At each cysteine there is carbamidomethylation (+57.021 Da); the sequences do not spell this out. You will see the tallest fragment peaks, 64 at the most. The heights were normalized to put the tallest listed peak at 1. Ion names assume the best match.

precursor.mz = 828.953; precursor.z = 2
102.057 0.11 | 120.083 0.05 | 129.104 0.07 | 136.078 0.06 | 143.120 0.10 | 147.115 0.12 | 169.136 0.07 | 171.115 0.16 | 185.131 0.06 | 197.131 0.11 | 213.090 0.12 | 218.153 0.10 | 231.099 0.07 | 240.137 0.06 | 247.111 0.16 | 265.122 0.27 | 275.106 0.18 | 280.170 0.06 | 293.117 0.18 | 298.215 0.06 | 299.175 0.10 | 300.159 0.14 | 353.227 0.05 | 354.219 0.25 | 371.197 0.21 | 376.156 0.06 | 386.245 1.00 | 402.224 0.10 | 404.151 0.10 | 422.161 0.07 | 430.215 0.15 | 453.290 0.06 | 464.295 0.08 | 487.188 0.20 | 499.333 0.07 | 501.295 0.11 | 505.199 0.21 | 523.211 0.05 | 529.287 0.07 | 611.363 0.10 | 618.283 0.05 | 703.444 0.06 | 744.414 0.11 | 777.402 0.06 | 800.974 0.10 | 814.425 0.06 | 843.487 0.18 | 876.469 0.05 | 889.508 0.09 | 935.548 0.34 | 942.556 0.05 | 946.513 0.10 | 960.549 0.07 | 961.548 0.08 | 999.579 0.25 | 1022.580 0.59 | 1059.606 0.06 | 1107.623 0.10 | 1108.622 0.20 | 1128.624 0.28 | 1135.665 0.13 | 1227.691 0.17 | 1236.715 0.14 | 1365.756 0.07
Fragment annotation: {"102.06": "Imm-E", "129.10": "y1-H2O+", "147.12": "y1+", "218.15": "y2+", "240.14": "internal PAA", "299.18": "b4+", "386.25": "y4+", "402.22": "a5+", "430.22": "b5+", "499.33": "y5+", "501.30": "a6+", "529.29": "b6+", "744.41": "y7+", "814.43": "b9+", "843.49": "y8+", "942.56": "y9+", "999.58": "y10+", "1128.62": "y11+", "1227.69": "y12+"}
First choice: AGLGMVEGVVNMIPAAK (prob. 0.99)
Mods: none; Explained intensity: 36%; Backbone bonds with an ion: 11 of 16; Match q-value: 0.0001; Organism: Brochothrix thermosphacta; Observed mass: 1655.891 Da

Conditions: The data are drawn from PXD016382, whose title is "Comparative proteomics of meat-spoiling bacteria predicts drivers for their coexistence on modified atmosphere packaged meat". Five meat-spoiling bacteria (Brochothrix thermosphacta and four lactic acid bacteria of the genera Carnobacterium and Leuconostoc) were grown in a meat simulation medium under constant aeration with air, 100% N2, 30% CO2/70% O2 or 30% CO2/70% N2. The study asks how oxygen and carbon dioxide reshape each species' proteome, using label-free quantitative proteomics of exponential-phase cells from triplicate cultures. The sample: material: bacterial cells; medium: meat simulation medium; time: exponential growth phase. The enzyme used for digestion was trypsin. Fragmentation: HCD; instrument: Q Exactive HF-X.